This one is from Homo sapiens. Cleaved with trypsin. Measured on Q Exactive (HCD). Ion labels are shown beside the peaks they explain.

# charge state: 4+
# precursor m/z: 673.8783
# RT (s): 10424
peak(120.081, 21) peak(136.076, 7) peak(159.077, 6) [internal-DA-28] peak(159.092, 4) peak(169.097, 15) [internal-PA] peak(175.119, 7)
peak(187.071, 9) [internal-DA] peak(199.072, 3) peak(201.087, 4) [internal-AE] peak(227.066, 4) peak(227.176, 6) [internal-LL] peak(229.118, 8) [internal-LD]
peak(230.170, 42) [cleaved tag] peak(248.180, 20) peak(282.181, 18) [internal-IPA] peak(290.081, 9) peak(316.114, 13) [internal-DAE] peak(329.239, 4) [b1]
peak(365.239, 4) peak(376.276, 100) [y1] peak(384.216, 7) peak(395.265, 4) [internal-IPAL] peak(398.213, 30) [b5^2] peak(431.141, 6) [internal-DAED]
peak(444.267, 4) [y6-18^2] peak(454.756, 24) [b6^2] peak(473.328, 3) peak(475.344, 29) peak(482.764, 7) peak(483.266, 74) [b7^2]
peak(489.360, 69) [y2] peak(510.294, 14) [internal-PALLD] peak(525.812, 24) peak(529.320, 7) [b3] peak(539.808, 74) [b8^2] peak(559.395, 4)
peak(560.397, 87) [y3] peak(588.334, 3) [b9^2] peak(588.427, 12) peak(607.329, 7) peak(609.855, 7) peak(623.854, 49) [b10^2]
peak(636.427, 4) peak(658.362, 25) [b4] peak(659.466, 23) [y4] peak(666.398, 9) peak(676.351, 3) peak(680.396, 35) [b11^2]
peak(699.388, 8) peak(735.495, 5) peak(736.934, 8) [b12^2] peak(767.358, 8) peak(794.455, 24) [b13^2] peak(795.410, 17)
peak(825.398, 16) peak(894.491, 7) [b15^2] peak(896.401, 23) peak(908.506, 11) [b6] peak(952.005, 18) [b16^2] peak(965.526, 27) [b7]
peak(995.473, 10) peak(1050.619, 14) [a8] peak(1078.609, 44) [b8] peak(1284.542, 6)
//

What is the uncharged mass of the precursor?
Computed: 2691.484 Da. Method: (m/z − 1.00728) × 4.

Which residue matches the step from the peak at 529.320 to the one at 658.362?
The gap is 129.042, which matches glutamate (E), residue mass 129.043.

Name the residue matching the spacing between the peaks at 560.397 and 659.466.
Delta = 99.069; match: valine (V) (residue mass 99.068).

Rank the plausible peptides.
[+229.1629]-VAEEHLGIPALLDAEDMVALK[+229.1629]
Chance of being right: 0.99

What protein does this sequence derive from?
MICAL-like protein 2 (MICALL2, Q8IY33), residues 68 to 88.

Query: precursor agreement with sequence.
Calc. m/z 673.8803, error -3.0 ppm.